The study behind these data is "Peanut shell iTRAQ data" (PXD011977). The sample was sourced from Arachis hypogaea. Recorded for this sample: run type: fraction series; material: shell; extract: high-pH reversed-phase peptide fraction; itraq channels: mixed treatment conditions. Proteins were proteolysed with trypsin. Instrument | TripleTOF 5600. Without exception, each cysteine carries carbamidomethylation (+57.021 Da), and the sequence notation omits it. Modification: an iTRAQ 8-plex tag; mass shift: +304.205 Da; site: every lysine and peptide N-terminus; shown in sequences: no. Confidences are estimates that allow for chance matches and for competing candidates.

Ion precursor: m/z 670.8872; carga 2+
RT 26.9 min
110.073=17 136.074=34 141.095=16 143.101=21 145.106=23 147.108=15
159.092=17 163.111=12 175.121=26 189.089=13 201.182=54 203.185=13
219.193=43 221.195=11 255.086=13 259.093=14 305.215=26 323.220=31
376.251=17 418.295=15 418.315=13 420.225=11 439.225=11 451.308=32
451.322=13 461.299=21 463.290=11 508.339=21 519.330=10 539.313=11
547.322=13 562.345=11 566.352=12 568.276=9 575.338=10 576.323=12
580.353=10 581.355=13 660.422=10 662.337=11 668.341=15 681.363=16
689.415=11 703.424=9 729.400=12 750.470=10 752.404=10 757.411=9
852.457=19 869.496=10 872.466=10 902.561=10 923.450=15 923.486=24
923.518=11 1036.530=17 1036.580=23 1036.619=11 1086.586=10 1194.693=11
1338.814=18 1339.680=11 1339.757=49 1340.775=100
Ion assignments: 175.121: y1 +R; 439.225: y3 +YT; 568.276: y4 +E; 681.363: y5 +I; 923.486: y7 +LE; 418.295: b1 +I; 660.422: b3 +LE; 902.561: b5 +IE; 1340.775: precursor; 136.074: imm. Y; 305.215: tag ion
Leading candidate: ILEIEYTR 90%
Elemental formula: C54[13C]7H101N14[15N]O18 | Calculated monoisotopic mass: 1339.7654 Da | Precursor mass error: -4.2 ppm | Explained intensity: 25% | Source protein: Ribosome biogenesis protein WDR12 homolog (Ahy_B10g105660, A0A444X8H7) | Protein positions: 92-99 | Species: Arachis hypogaea | Precursor neutral mass: 1339.760 Da